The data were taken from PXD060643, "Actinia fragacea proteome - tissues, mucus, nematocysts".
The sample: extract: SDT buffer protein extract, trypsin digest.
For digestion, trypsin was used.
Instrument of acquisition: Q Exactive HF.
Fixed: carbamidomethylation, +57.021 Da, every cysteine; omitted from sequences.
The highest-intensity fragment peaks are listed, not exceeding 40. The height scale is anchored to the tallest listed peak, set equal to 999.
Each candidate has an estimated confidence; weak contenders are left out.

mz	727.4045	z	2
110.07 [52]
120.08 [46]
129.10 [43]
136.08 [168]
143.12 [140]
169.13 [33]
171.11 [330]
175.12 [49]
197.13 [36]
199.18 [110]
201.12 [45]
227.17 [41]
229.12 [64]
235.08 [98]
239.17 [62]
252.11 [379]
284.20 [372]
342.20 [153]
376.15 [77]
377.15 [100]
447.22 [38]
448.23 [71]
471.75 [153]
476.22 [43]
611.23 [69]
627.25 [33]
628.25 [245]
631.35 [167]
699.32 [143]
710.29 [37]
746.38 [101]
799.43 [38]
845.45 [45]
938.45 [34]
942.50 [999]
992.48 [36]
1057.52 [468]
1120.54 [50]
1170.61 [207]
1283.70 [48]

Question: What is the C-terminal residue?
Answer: That is arginine (R).

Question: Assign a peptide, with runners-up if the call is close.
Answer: AVIIDPVDTQVQR (very high, 99%)

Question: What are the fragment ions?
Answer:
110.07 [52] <?>
120.08 [46] <?>
129.10 [43] <?>
136.08 [168] <?>
143.12 [140] <a2>
169.13 [33] <int. PV-CO>
171.11 [330] <b2>
175.12 [49] <y1>
197.13 [36] <int. PV>
199.18 [110] <int. II-CO>
201.12 [45] <int. ID-CO>
227.17 [41] <int. II>
229.12 [64] <int. ID>
235.08 [98] <?>
239.17 [62] <?>
252.11 [379] <?>
284.20 [372] <b3>
342.20 [153] <int. IID>
376.15 [77] <?>
377.15 [100] <?>
447.22 [38] <?>
448.23 [71] <?>
471.75 [153] <y8²⁺>
476.22 [43] <?>
611.23 [69] <?>
627.25 [33] <?>
628.25 [245] <?>
631.35 [167] <y5>
699.32 [143] <?>
710.29 [37] <?>
746.38 [101] <y6>
799.43 [38] <?>
845.45 [45] <y7>
938.45 [34] <?>
942.50 [999] <y8>
992.48 [36] <?>
1057.52 [468] <y9>
1120.54 [50] <?>
1170.61 [207] <y10>
1283.70 [48] <y11>

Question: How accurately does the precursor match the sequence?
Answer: m/z calculated: 727.4041. Resulting error: +0.6 ppm.

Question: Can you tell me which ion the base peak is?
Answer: Peak m/z 942.50 -> y8: the last 8 residues (PVDTQVQR), charge 1+.

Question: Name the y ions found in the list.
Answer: y1, y5, y6, y7, y8, y9, y10 and y11.

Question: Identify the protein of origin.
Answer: Persulfide dioxygenase ETHE1, mitochondrial (LOC116287652, A0A6P8H1C3, Actinia tenebrosa), residues 30 to 42.